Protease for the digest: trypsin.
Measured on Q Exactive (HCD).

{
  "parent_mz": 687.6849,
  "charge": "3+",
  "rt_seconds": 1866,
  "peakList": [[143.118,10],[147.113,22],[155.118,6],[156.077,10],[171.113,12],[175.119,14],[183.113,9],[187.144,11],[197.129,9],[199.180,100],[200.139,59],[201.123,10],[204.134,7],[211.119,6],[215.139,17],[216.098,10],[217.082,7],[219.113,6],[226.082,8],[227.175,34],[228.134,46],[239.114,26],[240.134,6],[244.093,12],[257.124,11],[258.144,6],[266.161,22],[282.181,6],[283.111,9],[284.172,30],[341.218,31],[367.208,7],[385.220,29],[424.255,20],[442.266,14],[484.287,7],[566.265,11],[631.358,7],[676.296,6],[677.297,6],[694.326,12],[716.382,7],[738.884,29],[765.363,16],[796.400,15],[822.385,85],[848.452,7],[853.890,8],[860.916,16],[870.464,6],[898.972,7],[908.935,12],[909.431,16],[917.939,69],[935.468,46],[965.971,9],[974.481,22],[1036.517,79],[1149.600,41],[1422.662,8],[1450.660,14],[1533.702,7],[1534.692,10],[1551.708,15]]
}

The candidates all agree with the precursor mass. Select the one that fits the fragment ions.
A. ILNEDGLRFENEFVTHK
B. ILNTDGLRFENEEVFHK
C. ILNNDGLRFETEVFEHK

A, sequence ILNEDGLRFENEFVTHK. Looking at matched b and y ions, we get 12 for A, 8 for B and 7 for C.

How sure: 99%
Identified fragments: 147.11: y1, 199.18: a2, 227.18: b2, 266.16: y2-H2O, 284.17: y2, 341.22: b3, 367.21: y3-H2O, 385.22: y3, 484.29: y4, 631.36: y5, 738.88: y12++, 796.40: y13++, 860.92: y14++, 908.94: y15-H2O++, 909.43: y15-NH3++, 917.94: y15++, 965.97: y16-NH3++, 974.48: y16++